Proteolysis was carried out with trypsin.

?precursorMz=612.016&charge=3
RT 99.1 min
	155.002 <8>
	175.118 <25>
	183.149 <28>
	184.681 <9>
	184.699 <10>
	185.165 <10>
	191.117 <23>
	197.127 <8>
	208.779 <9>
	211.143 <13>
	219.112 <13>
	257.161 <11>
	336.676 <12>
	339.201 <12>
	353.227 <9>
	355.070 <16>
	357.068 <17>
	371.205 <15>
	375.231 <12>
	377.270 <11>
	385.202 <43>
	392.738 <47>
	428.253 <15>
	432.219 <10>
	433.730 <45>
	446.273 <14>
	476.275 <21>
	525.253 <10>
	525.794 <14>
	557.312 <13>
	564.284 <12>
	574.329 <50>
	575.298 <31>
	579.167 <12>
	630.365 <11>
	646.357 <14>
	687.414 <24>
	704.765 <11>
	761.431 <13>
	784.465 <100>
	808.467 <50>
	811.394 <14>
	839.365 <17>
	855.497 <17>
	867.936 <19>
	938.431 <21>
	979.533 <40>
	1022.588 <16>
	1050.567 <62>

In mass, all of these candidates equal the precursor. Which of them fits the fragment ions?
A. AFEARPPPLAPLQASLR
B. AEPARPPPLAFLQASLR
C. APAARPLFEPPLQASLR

(A)

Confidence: 99%
Peak annotations: 175.118 = y1, 183.149 = internal PL-CO, 191.117 = a2, 211.143 = internal PL, 219.112 = b2, 336.676 = b6++, 339.201 = internal PLQ, 375.231 = y3, 385.202 = b7++, 392.738 = y7++, 428.253 = y8++, 433.730 = b8++, 446.273 = y4, 476.275 = y9-NH3++, 525.794 = b10++, 557.312 = y5-NH3, 574.329 = y5, 575.298 = b5, 630.365 = y12++, 687.414 = y6, 784.465 = y7, 808.467 = y15++, 855.497 = y8, 979.533 = b9, 1050.567 = b10